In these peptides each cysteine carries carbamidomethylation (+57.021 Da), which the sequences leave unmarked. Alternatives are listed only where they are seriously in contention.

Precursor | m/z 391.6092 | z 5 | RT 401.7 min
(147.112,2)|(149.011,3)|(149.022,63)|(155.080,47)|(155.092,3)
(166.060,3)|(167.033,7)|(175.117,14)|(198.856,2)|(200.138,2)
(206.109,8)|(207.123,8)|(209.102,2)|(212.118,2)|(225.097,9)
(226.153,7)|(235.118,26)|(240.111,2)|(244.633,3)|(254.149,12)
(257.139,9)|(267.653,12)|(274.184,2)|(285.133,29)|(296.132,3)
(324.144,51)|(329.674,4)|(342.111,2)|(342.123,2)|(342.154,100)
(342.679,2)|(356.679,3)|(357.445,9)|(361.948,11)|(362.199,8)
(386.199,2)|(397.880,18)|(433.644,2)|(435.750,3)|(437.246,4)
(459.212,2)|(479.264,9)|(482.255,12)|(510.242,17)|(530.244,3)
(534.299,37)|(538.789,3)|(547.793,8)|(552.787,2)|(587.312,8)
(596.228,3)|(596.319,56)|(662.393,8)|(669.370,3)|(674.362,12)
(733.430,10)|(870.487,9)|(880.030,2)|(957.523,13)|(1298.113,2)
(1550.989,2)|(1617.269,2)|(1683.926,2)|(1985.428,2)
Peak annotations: 175.117 y1, 274.184 y2, 437.246 y3, 534.299 y4, 267.653 y4^2+, 662.393 y5, 733.430 y6, 870.487 y7, 435.750 y7^2+, 957.523 y8, 479.264 y8^2+, 547.793 y9^2+, 596.319 y10^2+, 397.880 y10^3+, 674.362 y12^2+, 285.133 b2, 342.154 b3, 510.242 b5, 538.789 y9-18^2+, 587.312 y10-18^2+, 324.144 b3-18, 257.139 a2, 155.080 internal-GP, 200.138 internal-AK, 207.123 internal-PH-28, 209.102 internal-HA, 225.097 internal-HS, 226.153 internal-KP, 235.118 internal-PH, 254.149 internal-PGV, 296.132 internal-SHA, 530.244 internal-PHSHA
Peptide call: HFGPAPGVPHSHAKPYVR
Conf.: 0.99
PTMs: none; Molecular formula: C91H132N28O21; Precursor error: -1.3 ppm; Matched intensity: 76%; Bond coverage: 14 of 17; Residues whose order the peaks leave open: H1-F2, P4-A5, G7-V8

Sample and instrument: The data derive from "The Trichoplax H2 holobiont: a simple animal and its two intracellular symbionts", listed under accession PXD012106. The sample material stems from Trichoplax sp. H2. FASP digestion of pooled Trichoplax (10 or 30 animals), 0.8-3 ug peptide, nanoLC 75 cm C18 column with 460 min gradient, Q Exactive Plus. Sample details: material: whole animals. Enzyme: trypsin. Note that fragmentation was by HCD.